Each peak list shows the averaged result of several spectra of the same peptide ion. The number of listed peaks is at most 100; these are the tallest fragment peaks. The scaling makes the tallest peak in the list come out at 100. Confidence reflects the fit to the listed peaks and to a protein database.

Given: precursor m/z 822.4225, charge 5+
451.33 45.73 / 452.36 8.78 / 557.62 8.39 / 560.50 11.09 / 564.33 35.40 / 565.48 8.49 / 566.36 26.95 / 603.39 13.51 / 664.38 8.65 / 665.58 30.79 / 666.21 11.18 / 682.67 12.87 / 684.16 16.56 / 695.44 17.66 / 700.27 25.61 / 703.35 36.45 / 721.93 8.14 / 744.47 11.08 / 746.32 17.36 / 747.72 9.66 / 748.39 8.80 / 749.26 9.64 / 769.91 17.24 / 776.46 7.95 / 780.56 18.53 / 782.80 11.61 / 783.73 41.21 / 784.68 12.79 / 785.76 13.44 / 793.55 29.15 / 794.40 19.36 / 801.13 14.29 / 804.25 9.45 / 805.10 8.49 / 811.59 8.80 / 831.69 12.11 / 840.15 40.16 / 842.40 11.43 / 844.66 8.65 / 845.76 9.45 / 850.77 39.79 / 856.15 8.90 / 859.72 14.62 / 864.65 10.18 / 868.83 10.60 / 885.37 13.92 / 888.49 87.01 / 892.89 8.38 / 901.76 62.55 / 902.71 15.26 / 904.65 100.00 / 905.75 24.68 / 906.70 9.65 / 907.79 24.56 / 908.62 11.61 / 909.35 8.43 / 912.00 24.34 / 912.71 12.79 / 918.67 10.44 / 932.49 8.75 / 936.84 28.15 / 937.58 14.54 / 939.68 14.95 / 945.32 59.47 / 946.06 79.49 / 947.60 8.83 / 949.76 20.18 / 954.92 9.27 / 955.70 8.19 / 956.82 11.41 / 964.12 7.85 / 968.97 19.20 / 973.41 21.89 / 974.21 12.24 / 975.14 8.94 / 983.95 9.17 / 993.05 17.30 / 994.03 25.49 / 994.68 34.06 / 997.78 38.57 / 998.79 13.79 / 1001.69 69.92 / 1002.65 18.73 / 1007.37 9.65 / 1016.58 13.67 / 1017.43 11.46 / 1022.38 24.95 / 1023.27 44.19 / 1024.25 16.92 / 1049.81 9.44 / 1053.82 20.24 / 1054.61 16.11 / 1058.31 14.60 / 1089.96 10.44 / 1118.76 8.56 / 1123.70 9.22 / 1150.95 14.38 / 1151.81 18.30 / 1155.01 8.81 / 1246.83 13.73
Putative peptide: (itraq8)-K(itraq8)IEDSIEAAIEWLEANQLAEC(cam)DEFEDK(itraq8) - 99%
Modifications: an iTRAQ 8-plex tag on the N-terminus, an iTRAQ 8-plex tag on K1, carbamidomethylation on C21 and an iTRAQ 8-plex tag on K27
Chemical formula: C159[13C]21H283N42[15N]3O61S
Monoisotopic mass: 4107.0762 Da
Matched intensity: 26%
Bonds covered: 12 of 26
Protein match: Heat shock 70 kDa protein 3 (HSP70-3, O65719)
Protein positions: 575-601
Protein's organism: Arabidopsis thaliana
Residues whose order the peaks leave open: K1-I2, E3-A9, N16-E23
Labelled peaks:
- 451.33: y1
- 566.36: y2
- 695.44: y3
- 842.40: y4
- 901.76: y12^2
- 1001.69: y14^2
- 1058.31: y15^2
- 850.77: b2
- 783.73: b9^2
- 840.15: b10^2
- 904.65: b11^2
- 997.78: b12^2
- 1118.76: b14^2
- 452.36: y1 13C

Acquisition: The analysed material came from Arabidopsis thaliana. Peptides were fragmented with CID. MS2 resolution: low (0.5 m/z tolerance).